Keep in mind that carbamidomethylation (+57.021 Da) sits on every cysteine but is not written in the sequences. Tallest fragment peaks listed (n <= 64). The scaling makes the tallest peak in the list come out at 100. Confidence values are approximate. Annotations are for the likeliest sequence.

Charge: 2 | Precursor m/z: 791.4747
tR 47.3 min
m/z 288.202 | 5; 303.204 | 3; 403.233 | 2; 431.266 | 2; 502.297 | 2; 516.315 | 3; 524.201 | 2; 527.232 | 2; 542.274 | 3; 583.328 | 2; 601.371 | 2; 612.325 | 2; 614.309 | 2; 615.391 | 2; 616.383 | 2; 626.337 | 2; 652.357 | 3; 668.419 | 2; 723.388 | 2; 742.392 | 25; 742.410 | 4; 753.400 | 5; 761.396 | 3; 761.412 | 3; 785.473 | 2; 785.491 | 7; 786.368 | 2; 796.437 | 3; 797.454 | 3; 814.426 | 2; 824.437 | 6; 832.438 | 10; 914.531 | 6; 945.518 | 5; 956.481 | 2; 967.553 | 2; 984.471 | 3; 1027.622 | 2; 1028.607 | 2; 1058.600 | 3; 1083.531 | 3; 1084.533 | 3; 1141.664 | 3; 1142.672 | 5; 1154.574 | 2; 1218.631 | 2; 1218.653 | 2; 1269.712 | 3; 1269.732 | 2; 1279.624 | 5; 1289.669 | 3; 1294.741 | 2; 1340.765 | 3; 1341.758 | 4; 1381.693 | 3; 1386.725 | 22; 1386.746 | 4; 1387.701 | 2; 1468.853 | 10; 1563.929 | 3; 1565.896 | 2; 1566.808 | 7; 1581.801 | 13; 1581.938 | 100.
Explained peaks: 288.202 y2 +LR | 403.233 y3 +D | 516.315 y4 +L | 615.391 y5 +V | 785.491 y7 +GI | 914.531 y8 +E | 1027.622 y9 +I | 1141.664 y10 +N | 1269.712 y11 +Q | 1340.765 y12 +A | 1468.853 y13 +K | 668.419 b6 | 797.454 b7 +E | 967.553 b9 +GI | 1294.741 b12 +VLD | 1581.938 precursor | 1341.758 y12 13C
Proposed peptide: LKAQNIEGIVLDLR
Match confidence: 0.99
Theoretical neutral mass: 1580.9250 Da
Error: +6.2 ppm
Matched intensity: 46%
Cleavages seen: 11 of 13
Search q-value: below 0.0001
Order not shown by the fragments: G8-I9, L13-R14

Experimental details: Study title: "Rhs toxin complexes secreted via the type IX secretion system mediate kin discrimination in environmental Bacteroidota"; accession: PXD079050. The sample analysed here came from Chryseobacterium nematophagum. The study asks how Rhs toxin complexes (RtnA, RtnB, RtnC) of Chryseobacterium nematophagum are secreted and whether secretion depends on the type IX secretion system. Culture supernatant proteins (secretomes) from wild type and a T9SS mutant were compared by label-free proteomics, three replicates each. The sample: material: culture supernatant (secreted proteins); time: overnight culture; extract: TCA precipitation. For digestion, trypsin was used. The peptides were measured on timsTOF HT.